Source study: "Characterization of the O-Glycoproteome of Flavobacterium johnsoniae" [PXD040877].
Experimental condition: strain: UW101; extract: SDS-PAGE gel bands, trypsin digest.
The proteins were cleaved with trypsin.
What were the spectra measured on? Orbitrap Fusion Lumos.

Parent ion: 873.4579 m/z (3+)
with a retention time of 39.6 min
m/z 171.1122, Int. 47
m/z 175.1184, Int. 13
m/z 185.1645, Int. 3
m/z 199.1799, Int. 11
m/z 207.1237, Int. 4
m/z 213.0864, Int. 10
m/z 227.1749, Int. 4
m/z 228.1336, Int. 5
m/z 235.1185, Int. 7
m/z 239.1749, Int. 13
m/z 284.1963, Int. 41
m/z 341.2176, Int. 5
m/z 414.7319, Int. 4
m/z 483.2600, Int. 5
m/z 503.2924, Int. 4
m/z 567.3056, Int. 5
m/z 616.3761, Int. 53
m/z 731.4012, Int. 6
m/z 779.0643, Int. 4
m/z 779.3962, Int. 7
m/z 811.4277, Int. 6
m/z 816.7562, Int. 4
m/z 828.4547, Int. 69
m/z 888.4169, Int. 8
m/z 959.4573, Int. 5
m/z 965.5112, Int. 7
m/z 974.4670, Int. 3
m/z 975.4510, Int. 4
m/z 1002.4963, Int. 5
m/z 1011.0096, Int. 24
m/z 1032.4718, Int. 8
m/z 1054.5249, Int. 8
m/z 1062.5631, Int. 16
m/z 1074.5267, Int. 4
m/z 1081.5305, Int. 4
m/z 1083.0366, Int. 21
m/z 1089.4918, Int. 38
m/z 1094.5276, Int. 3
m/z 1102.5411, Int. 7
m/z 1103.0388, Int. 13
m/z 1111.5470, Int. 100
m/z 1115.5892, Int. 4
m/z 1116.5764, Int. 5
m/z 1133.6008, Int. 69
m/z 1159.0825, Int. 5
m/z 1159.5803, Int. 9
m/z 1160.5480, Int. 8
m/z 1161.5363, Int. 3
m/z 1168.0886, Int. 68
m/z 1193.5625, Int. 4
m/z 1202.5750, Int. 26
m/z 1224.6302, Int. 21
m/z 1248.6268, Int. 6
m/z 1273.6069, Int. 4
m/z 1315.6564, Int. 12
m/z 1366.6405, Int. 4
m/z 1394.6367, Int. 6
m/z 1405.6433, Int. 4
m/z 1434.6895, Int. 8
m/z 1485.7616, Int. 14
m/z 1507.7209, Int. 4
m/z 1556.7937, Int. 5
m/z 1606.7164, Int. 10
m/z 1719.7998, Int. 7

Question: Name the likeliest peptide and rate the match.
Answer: AVILGGSPFSVRGEDAPHPDLSQIR - 0.99

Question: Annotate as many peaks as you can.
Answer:
- b2, 171.1122
- y1, 175.1184
- internal IL-CO, 199.1799
- internal PH-CO, 207.1237
- internal PD, 213.0864
- internal IL, 227.1749
- internal LGG, 228.1336
- internal PH, 235.1185
- b3, 284.1963
- internal ILGG, 341.2176
- y7++, 414.7319
- y8++, 483.2600
- y4, 503.2924
- y10++, 567.3056
- y5, 616.3761
- y6, 731.4012
- y22+++, 779.0643
- y22+++ 13C, 779.3962
- y7-NH3, 811.4277
- y23+++, 816.7562
- y7, 828.4547
- y8, 965.5112
- y18-NH3++, 1002.4963
- y18++, 1011.0096
- y19++, 1054.5249
- y9, 1062.5631
- y20-NH3++, 1074.5267
- y20++, 1083.0366
- y21-H2O++, 1102.5411
- y21-NH3++, 1103.0388
- y21++, 1111.5470
- y10-H2O, 1115.5892
- y10-NH3, 1116.5764
- y10, 1133.6008
- y22-H2O++, 1159.0825
- y22-NH3++, 1159.5803
- y22++, 1168.0886
- y23++, 1224.6302
- y11, 1248.6268
- y13, 1434.6895
- b15, 1485.7616
- b16, 1556.7937